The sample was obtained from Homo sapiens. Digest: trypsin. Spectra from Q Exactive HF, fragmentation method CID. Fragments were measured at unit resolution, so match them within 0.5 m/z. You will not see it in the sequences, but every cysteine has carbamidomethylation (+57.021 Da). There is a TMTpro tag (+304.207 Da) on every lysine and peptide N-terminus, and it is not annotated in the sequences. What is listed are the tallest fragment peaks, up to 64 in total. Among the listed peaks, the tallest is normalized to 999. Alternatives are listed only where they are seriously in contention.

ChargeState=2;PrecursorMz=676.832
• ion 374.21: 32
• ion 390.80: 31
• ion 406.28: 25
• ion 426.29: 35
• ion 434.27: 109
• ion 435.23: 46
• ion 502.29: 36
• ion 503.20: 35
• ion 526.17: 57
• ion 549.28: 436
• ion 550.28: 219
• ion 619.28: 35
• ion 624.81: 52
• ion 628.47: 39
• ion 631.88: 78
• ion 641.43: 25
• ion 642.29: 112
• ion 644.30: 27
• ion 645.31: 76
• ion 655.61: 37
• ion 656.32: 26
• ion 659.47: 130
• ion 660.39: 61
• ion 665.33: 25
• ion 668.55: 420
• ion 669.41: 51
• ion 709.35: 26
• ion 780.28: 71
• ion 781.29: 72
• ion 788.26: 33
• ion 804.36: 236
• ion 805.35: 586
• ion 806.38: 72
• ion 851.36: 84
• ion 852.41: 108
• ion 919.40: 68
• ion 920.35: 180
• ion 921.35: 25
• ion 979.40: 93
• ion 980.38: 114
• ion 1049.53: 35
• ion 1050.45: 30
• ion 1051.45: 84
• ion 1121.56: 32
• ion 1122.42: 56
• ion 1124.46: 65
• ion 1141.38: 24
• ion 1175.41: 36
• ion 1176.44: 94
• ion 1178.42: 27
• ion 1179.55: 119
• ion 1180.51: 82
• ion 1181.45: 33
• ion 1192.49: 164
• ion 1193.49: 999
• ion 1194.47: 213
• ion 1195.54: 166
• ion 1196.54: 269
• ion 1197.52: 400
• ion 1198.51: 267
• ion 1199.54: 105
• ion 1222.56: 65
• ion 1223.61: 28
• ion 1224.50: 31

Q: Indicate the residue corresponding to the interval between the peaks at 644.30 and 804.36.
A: That is a gap of 160.06, so it matches cysteine (C) with carbamidomethylation (residue mass 160.03).

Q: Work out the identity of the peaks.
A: 374.21 y3 +AQR | 502.29 y4 +Q | 644.30 y6 +AA | 804.36 y7 +C | 919.40 y8 +D | 434.27 b1 +E | 549.28 b2 +D | 709.35 b3 +C | 780.28 b4 +A | 851.36 b5 +A | 979.40 b6 +Q | 1050.45 b7 +A | 1178.42 b8 +Q | 406.28 a1

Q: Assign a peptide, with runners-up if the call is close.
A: EDCAAQAQR (firm, 99%)

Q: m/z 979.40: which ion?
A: The peak at m/z 979.40 is the ion b6, which here means the first 6 residues (EDCAAQ), charge 1+.

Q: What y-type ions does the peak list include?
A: y3, y4, y6, y7 and y8.

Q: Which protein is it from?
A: Leucine zipper putative tumor suppressor 2 (LZTS2, Q9BRK4), residues 374 to 382.